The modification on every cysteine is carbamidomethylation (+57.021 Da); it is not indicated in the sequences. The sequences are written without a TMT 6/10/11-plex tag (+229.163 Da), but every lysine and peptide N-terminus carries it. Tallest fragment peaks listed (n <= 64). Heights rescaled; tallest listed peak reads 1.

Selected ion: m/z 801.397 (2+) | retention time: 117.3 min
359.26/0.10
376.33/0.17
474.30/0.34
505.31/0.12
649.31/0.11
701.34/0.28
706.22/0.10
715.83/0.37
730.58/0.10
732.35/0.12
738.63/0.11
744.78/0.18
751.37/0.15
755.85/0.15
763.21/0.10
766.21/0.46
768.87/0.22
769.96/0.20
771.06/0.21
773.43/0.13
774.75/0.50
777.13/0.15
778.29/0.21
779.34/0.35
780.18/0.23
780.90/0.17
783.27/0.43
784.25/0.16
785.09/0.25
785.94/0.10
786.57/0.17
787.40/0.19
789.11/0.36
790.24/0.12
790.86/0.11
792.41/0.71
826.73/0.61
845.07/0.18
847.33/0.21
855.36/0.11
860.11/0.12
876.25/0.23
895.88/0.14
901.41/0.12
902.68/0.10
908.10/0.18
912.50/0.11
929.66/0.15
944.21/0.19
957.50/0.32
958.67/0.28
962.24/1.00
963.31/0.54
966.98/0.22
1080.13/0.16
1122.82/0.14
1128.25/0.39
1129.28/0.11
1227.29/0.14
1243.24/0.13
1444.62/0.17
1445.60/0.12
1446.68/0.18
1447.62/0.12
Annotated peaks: 792.41: precursor-18^2 | 1128.25: y9 | 789.11: b5-18 | 474.30: b2 | 966.98: b6 | 1080.13: b7 | 777.13: y6-18 | 1227.29: b8 | 1243.24: y10 | 790.24: b5-18+i | 1129.28: y9+i | 706.22: b4
Interpretation: EDTMTCLFLSR
Confidence: near certain, 98%
Calculated monoisotopic mass: 1600.7792 Da; Source protein: ATPase MORC2 (MORC2, Q9Y6X9); Residues: 122-132; Species: Homo sapiens; Measured neutral mass: 1600.779 Da

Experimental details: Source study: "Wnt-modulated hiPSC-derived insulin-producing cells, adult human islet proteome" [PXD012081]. The sample analysed here came from Homo sapiens. Experimental condition: run type: fraction series; material: hiPSC-derived pancreatic endocrine cells and adult pancreatic islets (mixed in TMT pool); extract: basic pH reversed-phase peptide fraction. Digested with trypsin. The spectra come from Orbitrap Fusion, and fragmentation was by CID. The fragment scans are low resolution (about ±0.5 m/z).